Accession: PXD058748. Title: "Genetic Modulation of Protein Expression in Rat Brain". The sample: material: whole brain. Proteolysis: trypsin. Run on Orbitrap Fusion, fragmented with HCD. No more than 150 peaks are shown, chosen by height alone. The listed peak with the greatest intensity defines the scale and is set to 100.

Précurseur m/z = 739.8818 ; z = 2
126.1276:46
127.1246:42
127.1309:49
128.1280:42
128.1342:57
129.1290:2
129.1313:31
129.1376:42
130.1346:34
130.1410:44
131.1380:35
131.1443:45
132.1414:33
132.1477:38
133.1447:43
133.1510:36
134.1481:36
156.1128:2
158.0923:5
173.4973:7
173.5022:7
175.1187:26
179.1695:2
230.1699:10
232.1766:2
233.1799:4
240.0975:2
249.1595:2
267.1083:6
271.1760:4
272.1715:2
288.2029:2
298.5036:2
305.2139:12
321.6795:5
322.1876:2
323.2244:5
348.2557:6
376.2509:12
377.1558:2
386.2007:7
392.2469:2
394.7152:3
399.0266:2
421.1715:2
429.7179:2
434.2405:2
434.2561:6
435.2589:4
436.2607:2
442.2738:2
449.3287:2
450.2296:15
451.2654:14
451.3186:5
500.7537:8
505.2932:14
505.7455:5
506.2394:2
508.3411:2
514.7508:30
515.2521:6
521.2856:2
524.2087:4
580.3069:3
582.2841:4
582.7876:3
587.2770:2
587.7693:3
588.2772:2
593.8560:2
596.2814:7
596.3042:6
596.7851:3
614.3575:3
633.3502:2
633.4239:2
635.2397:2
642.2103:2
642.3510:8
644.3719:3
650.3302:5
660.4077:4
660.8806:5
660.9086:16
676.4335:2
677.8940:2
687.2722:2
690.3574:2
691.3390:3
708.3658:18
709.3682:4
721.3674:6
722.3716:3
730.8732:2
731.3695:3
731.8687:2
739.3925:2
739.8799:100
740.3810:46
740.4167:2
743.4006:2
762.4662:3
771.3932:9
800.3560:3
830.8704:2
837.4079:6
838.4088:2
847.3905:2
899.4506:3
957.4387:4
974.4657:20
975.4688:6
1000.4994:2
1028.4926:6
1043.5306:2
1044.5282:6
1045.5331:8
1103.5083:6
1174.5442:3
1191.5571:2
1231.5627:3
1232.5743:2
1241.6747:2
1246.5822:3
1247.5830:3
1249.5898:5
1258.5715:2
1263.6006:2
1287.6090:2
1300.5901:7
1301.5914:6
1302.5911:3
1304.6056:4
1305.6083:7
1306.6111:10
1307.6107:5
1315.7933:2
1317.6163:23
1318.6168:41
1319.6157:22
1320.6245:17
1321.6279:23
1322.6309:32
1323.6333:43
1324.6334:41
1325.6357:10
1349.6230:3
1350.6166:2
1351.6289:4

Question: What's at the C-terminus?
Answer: R = arginine.

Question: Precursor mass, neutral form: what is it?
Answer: The expression (m/z − 1.00728) × 2 evaluates to 1477.749 Da.

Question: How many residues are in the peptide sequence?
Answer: It has 9 residues.

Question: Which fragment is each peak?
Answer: 175.1187 is y1 +R, 288.2029 is y2 +I, 451.2654 is y3 +Y, 580.3069 is y4 +E, 708.3658 is y5 +Q, 837.4079 is y6 +E, 974.4657 is y7 +H, 1103.5083 is y8 +E, 376.2509 is b1 +[TMTpro]-A, 505.2932 is b2 +E, 642.3510 is b3 +H, 771.3932 is b4 +E, 386.2007 is b4^2, 899.4506 is b5 +Q, 450.2296 is b5^2, 1028.4926 is b6 +E, 514.7508 is b6^2, 1191.5571 is b7 +Y, 596.2814 is b7^2, 158.0923 is y1-17, 271.1760 is y2-17, 434.2405 is y3-17, 690.3574 is y5-18, 691.3390 is y5-17, 957.4387 is y7-17, 505.7455 is b6-18^2, 506.2394 is b6-17^2, 587.2770 is b7-18^2, 587.7693 is b7-17^2, 1287.6090 is b8-17, 348.2557 is a1, 614.3575 is a3, 743.4006 is a4, 1000.4994 is a6, 730.8732 is precursor-18^2, 731.3695 is precursor-17^2, 739.8799 is precursor^2, 421.1715 is QEY internal, 524.2087 is EHEQ internal, 305.2139 is intact tag, 126.1276 is reporter, 127.1246 is reporter, 127.1309 is reporter, 128.1280 is reporter, 128.1342 is reporter, 129.1290 is reporter, 129.1313 is reporter, 129.1376 is reporter, 130.1346 is reporter, 130.1410 is reporter, 131.1380 is reporter, 131.1443 is reporter, 132.1414 is reporter, 132.1477 is reporter, 133.1447 is reporter, 133.1510 is reporter, 134.1481 is reporter, 515.2521 is b6^2+i, 596.7851 is b7^2+i, 709.3682 is y5+i, 731.8687 is precursor-17^2+i, 740.3810 is precursor^2+i, 838.4088 is y6+i, 975.4688 is y7+i

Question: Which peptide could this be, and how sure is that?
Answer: [TMTpro]-AEHEQEYIR [99%]

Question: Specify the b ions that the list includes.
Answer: b1, b2, b3, b4, b5, b6 and b7.

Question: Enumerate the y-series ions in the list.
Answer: y1, y2, y3, y4, y5, y6, y7 and y8.

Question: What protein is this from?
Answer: non-specific serine/threonine protein kinase (Tnik, A0A0G2K490), residues 440 to 448.